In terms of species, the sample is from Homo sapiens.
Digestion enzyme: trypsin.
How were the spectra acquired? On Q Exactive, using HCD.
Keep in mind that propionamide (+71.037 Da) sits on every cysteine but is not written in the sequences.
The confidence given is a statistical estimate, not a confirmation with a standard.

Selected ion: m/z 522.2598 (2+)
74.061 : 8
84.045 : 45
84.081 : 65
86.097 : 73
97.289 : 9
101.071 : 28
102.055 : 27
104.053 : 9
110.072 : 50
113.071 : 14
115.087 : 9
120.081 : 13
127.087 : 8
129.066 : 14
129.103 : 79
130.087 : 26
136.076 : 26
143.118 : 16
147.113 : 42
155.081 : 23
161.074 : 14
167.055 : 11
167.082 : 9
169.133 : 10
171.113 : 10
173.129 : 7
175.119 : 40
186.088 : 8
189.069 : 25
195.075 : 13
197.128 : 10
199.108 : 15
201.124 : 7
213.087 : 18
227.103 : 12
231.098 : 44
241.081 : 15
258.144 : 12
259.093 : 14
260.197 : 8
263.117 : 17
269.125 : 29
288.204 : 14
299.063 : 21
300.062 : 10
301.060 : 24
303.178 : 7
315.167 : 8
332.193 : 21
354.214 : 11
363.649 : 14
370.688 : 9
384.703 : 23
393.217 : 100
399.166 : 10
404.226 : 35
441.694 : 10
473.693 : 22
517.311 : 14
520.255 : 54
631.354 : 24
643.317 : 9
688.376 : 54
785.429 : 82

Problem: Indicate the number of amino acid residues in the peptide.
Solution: A total of 9 residues.

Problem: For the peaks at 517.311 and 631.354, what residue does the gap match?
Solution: The match is asparagine (N): gap 114.043, residue mass 114.043.

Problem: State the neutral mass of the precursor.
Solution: It comes to 1042.505 Da, via (m/z − 1.00728) × 2.

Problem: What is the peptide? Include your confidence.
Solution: EEPGNITQR
Certainty: 99%
Lower-ranked matches: none found

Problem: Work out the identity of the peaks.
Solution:
175.119: y1
303.178: y2
404.226: y3
517.311: y4
631.354: y5
688.376: y6
785.429: y7
393.217: y7^2+
259.093: b2
384.703: y7-NH3^2+
241.081: b2-H2O
102.055: a1
231.098: a2
269.125: internal PGN
74.061: immonium T
84.045: immonium E-H2O
86.097: immonium L/I
101.071: immonium Q

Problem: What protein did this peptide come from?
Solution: Spectrin alpha chain, erythrocytic 1 (SPTA1, P02549), residues 1048 to 1056.

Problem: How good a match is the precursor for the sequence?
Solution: The error is +0.7 ppm relative to the theoretical m/z of 522.2594.